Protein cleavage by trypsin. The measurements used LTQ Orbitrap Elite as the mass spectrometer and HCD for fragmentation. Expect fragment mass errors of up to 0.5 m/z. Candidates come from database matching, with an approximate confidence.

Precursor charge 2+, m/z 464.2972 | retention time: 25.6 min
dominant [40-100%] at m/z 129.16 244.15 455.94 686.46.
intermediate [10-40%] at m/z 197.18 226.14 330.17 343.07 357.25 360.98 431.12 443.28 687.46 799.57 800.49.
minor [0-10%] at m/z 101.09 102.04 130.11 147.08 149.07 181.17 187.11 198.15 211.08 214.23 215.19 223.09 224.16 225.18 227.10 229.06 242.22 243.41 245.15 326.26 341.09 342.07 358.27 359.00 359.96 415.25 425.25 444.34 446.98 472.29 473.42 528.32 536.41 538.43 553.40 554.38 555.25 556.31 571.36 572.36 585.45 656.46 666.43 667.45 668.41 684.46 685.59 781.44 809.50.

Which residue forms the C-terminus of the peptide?
K = lysine.

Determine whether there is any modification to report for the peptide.
No, there is none to report.

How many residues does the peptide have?
The peptide is 8 residues long.

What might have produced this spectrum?
KITIDLPK
Match confidence: very strong

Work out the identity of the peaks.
[(147.08, "y1"), (244.15, "y2"), (357.25, "y3"), (472.29, "y4"), (585.45, "y5"), (686.46, "y6"), (799.57, "y7"), (242.22, "b2"), (571.36, "b5"), (684.46, "b6"), (129.16, "y1-H2O"), (226.14, "y2-H2O"), (224.16, "b2-H2O"), (225.18, "b2-NH3"), (326.26, "b3-NH3"), (553.40, "b5-H2O"), (554.38, "b5-NH3"), (666.43, "b6-H2O"), (667.45, "b6-NH3"), (101.09, "a1"), (214.23, "a2"), (656.46, "a6"), (358.27, "y3 isotope"), (473.42, "y4 isotope"), (555.25, "b5-NH3 isotope"), (572.36, "b5 isotope"), (685.59, "b6 isotope"), (687.46, "y6 isotope"), (800.49, "y7 isotope")]

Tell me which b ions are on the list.
b2, b5 and b6.